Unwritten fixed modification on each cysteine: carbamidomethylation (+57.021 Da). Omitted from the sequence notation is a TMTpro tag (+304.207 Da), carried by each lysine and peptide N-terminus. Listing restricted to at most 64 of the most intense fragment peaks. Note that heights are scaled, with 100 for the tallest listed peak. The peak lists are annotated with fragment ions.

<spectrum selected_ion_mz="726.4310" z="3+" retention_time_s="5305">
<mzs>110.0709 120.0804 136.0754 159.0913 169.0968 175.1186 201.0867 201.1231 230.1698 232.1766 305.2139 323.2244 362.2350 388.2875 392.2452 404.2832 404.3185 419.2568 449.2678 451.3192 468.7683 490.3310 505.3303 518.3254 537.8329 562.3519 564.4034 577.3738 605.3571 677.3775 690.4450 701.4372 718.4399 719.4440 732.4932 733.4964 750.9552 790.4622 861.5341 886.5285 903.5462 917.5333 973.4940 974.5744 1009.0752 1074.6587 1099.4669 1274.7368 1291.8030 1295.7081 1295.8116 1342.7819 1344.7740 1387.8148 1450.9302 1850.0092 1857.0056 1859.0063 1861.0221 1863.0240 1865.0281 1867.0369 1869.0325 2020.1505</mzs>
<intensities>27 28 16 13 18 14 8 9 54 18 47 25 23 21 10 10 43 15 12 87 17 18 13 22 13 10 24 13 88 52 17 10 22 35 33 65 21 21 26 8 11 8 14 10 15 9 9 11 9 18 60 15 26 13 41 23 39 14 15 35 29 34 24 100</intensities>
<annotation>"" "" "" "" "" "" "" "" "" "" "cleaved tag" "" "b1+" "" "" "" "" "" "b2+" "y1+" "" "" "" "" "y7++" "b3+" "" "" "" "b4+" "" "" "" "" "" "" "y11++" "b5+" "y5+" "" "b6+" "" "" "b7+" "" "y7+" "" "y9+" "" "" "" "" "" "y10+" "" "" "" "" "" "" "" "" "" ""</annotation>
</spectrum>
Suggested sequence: GSIDILAEGRPALEK (prob. 95%)
Mods: only the fixed ones
Chemical formula: C84[13C]14H167N21[15N]4O29
Precursor error: -0.0 ppm
Bonds covered: 10 of 14
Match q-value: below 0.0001
Protein: Phosphoribosylformylglycinamidine synthase (Pfas, Q5SUR0)
Location: 172-186
Species: Mus musculus
Observed mass: 2176.271 Da
Residues whose order the peaks leave open: G9-R10, P11-E14
Another precursor seems to contribute: GGVSLPALK (2+), giving b2+ = 419.2568, b3+ = 518.3254, y2+ = 564.4034, b4+ = 605.3571, b5+ = 718.4399, y4+ = 732.4932, b7+ = 886.5285

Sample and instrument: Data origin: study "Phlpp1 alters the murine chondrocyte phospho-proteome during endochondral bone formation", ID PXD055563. Source organism: Mus musculus. The sample: material: chondrocytes; extract: total protein (unenriched); fraction: 06. For digestion, trypsin was used. Tandem mass spectra were obtained on Orbitrap Fusion Lumos.